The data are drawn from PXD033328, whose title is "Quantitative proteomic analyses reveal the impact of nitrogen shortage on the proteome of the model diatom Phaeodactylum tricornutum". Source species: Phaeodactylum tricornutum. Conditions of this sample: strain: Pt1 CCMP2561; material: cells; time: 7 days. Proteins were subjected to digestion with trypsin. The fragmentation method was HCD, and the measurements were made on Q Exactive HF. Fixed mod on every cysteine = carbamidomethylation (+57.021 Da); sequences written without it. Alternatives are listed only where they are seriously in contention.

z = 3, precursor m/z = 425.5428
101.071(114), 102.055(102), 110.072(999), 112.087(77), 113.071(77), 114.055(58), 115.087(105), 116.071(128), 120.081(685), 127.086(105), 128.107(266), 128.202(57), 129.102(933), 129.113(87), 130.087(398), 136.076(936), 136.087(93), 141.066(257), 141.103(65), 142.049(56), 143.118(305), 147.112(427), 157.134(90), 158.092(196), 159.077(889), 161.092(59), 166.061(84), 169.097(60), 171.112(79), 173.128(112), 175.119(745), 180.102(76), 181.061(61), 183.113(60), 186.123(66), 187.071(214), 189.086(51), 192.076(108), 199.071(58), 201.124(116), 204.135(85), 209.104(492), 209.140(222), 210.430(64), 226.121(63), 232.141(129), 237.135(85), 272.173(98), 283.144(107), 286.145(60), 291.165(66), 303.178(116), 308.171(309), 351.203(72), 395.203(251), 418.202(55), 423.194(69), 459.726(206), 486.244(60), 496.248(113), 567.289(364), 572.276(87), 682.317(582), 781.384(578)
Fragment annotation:
y1: 175.119
y2: 232.141
y3: 395.203
y4: 496.248
y5: 567.289
y6: 682.317
y7: 781.384
y8²⁺: 459.726
b2: 187.071
b3: 286.145
y1-NH3: 158.092
y9-H2O²⁺: 486.244
a2: 159.077
AV-CO internal: 143.118
AV internal: 171.112
AH internal: 209.104
HV-CO internal: 209.140
HV internal: 237.135
VAH internal: 308.171
imm(H): 110.072
imm(R-NH3): 112.087
imm(R): 129.113
imm(Y): 136.076
Leading candidate: DAVAHVDATYGR, probability 0.99
PTMs: none
Monoisotopic mass: 1273.6051 Da
Intensity explained: 58%
Backbone bonds with an ion: 10 of 11
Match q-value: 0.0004
Neutral mass: 1273.607 Da
Order not fixed by the main ion series: D1-A2